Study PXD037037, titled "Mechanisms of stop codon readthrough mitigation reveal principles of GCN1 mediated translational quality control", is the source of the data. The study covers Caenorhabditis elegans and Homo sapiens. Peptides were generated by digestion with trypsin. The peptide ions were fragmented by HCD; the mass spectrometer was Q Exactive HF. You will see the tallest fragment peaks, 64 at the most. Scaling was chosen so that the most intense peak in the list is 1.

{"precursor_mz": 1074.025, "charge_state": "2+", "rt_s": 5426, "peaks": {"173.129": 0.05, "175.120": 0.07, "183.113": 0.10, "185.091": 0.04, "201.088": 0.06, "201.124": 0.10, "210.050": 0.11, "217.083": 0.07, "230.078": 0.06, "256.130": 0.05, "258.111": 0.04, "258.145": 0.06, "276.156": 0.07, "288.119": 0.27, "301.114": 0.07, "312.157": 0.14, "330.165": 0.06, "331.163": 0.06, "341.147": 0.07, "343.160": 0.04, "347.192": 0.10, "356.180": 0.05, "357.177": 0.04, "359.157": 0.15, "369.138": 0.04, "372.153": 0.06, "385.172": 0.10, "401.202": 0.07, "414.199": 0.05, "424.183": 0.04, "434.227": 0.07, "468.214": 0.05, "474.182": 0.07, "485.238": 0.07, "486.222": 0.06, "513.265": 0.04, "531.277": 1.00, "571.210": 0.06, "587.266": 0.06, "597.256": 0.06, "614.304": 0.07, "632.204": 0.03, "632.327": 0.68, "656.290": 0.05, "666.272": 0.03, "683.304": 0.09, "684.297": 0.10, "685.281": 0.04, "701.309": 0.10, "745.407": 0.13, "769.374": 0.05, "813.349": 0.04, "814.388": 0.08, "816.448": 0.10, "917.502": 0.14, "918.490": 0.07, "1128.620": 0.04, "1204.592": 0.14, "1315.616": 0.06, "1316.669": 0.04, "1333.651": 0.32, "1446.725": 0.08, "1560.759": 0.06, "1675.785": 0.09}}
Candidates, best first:
1) ISEAADNIEEGTTAITPSAEK (prob. 99%)
Mods: none; Cleavages seen: 16 of 20; Source protein: TWiK family of potassium channels protein 18 (twk-18, Q18120); Position in protein: 194-214; Neutral mass: 2146.035 Da; Stretches of unproven order: I1-S2, E10-T12, E20-K21
Assigned peaks:
- a2, 173.129
- b2-H2O, 183.113
- internal-PS, 185.091
- internal-EA, 201.088
- b2, 201.124
- internal-SE, 217.083
- internal-DN, 230.078
- internal-PSA, 256.130
- y2-H2O, 258.145
- y2, 276.156
- internal-SEA, 288.119
- internal-ADN, 301.114
- b3-H2O, 312.157
- b3, 330.165
- internal-GTTA, 331.163
- internal-DNI, 343.160
- y3, 347.192
- internal-NIE, 357.177
- internal-SEAA, 359.157
- internal-AADN, 372.153
- internal-PSAE, 385.172
- b4, 401.202
- internal-ADNI, 414.199
- y4, 434.227
- internal-NIEE, 486.222
- y5-H2O, 513.265
- y5, 531.277
- b6, 587.266
- y6-H2O, 614.304
- y6, 632.327
- b7-H2O, 683.304
- b7-NH3, 684.297
- b7, 701.309
- y7, 745.407
- b8, 814.388
- y8, 816.448
- y9, 917.502
- y12, 1204.592
- y13-H2O, 1315.616
- y13, 1333.651
- y14, 1446.725
- y15, 1560.759
- y16, 1675.785